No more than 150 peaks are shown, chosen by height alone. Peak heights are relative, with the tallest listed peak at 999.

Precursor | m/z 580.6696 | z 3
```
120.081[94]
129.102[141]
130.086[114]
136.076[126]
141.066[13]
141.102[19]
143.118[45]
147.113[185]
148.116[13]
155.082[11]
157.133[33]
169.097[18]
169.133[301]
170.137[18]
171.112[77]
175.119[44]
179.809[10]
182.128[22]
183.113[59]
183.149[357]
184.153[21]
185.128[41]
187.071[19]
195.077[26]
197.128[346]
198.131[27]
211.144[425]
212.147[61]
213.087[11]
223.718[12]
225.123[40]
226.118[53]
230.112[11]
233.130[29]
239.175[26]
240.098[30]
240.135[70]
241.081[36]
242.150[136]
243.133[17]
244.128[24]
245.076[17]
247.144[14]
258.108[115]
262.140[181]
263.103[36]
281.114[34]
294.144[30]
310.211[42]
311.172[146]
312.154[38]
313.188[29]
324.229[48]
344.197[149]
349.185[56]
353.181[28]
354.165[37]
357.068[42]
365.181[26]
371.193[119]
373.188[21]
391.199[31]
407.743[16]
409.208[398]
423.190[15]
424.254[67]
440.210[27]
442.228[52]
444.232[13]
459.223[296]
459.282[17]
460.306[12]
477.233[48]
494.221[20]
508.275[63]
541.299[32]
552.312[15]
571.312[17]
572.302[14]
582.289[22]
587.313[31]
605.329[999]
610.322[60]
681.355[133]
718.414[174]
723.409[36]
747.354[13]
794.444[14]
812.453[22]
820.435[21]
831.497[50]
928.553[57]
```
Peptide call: VALQELSAPLIPVFDK - confident
Mods: none | Formula: C82H134N18O23 | Calculated monoisotopic mass: 1738.9869 Da | Precursor mass error: +0.0 ppm | Matched intensity: 50% | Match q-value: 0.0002 | Organism: Priestia megaterium | Measured neutral mass: 1738.987 Da | Order taken from the database: V1-A2, L3-E5, L6-A8
Peak annotations:
| m/z | ion |
|---|---|
| 605.329 | y5 |
| 409.208 | y3 |
| 459.223 | internal-PVFD |
| 147.113 | y1 |
| 262.140 | y2 |
| 718.414 | y6 |
| 344.197 | internal-PVF |
| 129.102 | y1-H2O |
| 371.193 | internal-LQE |
| 130.086 | y1-NH3 |
| 120.081 | imm(F) |
| 171.112 | b2 |
| 508.275 | y4 |
| 928.553 | y8 |
| 442.228 | internal-ALQE |
| 831.497 | y7 |
| 324.229 | internal-PLI |
| 143.118 | a2 |
| 310.211 | internal-IPV |
| 723.409 | b7-H2O |
| 541.299 | b5 |
| 391.199 | y3-H2O |
| 587.313 | y5-H2O |
| 313.188 | internal-ALQ |
| 353.181 | internal-LQE-H2O |
| 244.128 | y2-H2O |
| 812.453 | b8 |
| 407.743 | y7-NH3^2 |
| 794.444 | b8-H2O |
| 148.116 | y1 13C |

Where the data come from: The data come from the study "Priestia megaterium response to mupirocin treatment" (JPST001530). Source species: Priestia megaterium NBRC 15308 = ATCC 14581. Sample conditions: strain: NBRC 15308 (ATCC 14581). Cleaved with trypsin. The data come from Q Exactive.